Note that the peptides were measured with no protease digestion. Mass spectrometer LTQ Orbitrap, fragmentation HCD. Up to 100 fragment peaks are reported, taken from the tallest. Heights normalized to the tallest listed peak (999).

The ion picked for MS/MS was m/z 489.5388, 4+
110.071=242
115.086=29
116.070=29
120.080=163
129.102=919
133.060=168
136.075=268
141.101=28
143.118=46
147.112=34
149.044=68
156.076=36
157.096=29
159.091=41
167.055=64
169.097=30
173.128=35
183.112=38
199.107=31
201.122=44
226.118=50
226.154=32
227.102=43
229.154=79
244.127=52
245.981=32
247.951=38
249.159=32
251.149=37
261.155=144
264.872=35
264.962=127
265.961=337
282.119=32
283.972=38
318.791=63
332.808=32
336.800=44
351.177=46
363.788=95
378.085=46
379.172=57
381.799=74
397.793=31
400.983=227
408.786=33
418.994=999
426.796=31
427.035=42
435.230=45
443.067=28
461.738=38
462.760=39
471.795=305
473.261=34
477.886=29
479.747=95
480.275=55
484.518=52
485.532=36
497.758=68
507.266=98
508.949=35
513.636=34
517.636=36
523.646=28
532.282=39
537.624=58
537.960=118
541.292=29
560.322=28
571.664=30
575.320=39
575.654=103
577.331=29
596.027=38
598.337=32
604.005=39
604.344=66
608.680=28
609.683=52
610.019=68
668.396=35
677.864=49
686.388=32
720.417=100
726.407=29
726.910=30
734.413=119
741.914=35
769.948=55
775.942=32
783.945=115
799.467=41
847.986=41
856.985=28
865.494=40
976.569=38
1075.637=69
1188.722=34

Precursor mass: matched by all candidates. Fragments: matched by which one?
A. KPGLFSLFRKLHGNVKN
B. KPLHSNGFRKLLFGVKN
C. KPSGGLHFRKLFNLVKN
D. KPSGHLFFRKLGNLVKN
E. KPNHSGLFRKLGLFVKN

KPSGHLFFRKLGNLVKN, option D. Totals of matched b and y ions: 7 for A, 9 for B, 10 for C, 12 for D and 8 for E.

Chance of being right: 99%
Fragment assignments:
110.071  immonium H
120.080  immonium F
133.060  y1
157.096  b3^2
226.154  b2
244.127  y2-17
261.155  y2
507.266  b5
577.331  y15^3
609.683  y16^3
610.019  y16^3+i
668.396  y11^2
741.914  b13^2
847.986  b15^2
856.985  y15-17^2
865.494  y15^2
1188.722  y10